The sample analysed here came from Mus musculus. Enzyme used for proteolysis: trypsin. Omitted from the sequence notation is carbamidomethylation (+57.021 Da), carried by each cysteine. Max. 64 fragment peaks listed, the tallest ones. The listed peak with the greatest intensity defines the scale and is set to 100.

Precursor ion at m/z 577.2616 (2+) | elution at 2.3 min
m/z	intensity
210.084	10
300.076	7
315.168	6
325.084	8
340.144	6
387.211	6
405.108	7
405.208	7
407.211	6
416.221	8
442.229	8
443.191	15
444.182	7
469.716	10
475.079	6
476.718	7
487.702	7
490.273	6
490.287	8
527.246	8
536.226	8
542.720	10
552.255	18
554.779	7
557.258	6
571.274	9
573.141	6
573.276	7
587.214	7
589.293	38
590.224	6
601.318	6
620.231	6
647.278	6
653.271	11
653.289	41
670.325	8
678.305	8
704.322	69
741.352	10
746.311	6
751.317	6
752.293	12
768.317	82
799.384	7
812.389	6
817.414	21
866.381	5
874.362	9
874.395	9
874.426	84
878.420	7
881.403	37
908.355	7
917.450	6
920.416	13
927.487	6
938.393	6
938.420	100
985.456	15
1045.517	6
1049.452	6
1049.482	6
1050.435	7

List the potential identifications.
#1 SQGIDTM(ox)ETR (very high)

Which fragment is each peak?
405.21 y3, 653.29 y5, 768.32 y6, 881.40 y7, 938.42 y8, 469.72 y8^2, 589.29 y5-64, 704.32 y6-64, 874.43 y8-64, 920.42 y8-18, 1049.45 y9-17

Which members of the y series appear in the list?
y3, y5, y6, y7 and y8.

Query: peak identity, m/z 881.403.
Identity of m/z 881.403: y7 - the last 7 residues (IDTMETR), charge 1+.